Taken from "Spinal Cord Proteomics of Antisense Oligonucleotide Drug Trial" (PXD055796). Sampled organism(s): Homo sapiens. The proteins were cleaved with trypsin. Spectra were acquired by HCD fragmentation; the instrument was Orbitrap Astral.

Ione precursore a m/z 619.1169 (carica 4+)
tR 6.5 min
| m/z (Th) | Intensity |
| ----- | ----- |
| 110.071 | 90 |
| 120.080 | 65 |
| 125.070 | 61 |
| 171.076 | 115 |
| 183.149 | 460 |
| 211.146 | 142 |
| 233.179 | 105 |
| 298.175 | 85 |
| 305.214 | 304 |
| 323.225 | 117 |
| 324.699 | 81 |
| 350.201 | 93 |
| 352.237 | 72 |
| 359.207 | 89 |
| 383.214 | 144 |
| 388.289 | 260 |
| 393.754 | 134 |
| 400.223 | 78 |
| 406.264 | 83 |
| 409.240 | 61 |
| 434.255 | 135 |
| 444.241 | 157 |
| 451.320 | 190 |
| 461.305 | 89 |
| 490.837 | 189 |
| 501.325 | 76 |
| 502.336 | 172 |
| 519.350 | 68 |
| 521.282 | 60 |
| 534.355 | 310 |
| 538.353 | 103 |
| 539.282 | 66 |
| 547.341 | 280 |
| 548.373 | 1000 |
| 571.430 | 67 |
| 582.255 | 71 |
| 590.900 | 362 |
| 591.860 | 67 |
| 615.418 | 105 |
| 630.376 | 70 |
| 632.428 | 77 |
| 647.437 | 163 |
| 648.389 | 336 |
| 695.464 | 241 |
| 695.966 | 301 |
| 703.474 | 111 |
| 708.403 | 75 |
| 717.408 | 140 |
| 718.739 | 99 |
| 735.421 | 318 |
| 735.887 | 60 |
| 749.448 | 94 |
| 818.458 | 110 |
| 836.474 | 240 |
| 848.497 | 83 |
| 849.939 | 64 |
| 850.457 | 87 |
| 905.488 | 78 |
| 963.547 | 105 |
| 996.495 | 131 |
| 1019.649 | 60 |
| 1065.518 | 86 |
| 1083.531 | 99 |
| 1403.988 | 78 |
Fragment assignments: {"y1": 451.320, "y2": 548.373, "y3^2": 490.837, "y4^2": 534.355, "y5^2": 590.900, "y6^2": 647.437, "y7^2": 695.966, "b1": 434.255, "b2": 547.341, "b3": 648.389, "b4": 735.421, "b5": 836.474, "b6": 996.495, "b7": 1083.531, "b12^2": 963.547, "b3-18": 630.376, "b4-18": 717.408, "b5-18": 818.458, "b7-18": 1065.518, "a1": 406.264, "a2": 519.350, "internal-PI-28": 183.149, "internal-PI": 211.146, "internal-SPI": 298.175, "whole tag": 305.214}
Peptide: [+304.2071]-ELTSTC[+57.0215]SPIISK[+304.2071]PK[+304.2071] (0.99)
Modifications: a TMTpro tag on the N-terminus, carbamidomethylation on C6, a TMTpro tag on K12 and a TMTpro tag on K14
Molecular formula: C91[13C]21H192N20[15N]6O32S
Monoisotopic mass: 2472.4443 Da
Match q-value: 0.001
Protein match: Heat shock 70 kDa protein 4 (HSPA4, P34932)
Protein positions: 774-787
Organism: Homo sapiens
Observed mass: 2472.438 Da
Residues whose order the peaks leave open: none